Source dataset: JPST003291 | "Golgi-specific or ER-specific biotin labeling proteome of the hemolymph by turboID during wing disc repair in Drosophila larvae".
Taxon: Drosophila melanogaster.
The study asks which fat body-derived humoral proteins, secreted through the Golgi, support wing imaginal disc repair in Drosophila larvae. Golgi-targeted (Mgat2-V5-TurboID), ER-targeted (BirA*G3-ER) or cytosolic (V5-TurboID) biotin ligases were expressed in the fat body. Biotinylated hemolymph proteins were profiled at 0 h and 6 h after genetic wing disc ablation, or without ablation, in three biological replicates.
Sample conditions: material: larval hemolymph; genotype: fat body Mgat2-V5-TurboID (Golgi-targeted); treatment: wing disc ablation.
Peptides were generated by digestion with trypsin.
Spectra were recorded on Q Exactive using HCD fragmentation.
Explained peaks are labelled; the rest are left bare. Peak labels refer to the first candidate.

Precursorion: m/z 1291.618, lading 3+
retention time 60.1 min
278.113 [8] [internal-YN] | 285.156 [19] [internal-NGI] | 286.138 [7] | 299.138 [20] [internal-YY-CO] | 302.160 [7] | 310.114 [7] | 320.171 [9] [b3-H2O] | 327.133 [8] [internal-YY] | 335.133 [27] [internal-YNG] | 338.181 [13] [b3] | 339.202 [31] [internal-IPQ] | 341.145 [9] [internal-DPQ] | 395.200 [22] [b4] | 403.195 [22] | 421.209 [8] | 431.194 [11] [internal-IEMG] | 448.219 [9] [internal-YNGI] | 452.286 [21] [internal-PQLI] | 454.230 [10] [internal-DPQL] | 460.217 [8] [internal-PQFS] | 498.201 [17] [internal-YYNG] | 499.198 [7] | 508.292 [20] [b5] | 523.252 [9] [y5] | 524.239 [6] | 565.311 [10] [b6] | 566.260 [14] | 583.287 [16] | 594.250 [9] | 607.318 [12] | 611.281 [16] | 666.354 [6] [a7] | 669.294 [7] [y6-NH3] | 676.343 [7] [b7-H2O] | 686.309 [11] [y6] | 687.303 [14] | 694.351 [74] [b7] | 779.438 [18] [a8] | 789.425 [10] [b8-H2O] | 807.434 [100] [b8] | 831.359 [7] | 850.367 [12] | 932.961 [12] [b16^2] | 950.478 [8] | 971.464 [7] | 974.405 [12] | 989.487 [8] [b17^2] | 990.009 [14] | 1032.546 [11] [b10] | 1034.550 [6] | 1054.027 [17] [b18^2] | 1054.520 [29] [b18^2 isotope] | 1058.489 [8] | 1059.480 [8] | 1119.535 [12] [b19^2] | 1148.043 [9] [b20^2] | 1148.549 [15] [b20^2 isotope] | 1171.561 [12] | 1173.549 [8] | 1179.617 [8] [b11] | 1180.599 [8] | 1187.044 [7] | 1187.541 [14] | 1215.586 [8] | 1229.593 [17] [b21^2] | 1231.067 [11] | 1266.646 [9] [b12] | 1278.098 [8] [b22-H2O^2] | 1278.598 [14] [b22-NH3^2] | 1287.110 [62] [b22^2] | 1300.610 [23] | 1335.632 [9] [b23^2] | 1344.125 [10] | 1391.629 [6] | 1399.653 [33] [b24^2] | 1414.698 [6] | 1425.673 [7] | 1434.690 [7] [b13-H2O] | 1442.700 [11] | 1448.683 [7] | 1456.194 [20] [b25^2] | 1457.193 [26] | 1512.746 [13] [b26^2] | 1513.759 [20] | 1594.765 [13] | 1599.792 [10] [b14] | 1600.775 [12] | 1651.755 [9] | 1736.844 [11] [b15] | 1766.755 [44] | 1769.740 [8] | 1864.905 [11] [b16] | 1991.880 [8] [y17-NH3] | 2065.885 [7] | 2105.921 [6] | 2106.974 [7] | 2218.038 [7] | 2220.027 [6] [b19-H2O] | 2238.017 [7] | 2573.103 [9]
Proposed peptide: LSHGLGEIPQFSWFHQIEMGYDPQLIYYNGIGY (very high)
PTMs: none
Molecular formula: C183H254N42O50S
Calculated monoisotopic mass: 3871.8345 Da
Bond coverage: 24 of 32
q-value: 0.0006
Protein: Larval serum protein 1 alpha chain (Lsp1alpha, P11995)
Location: 370-402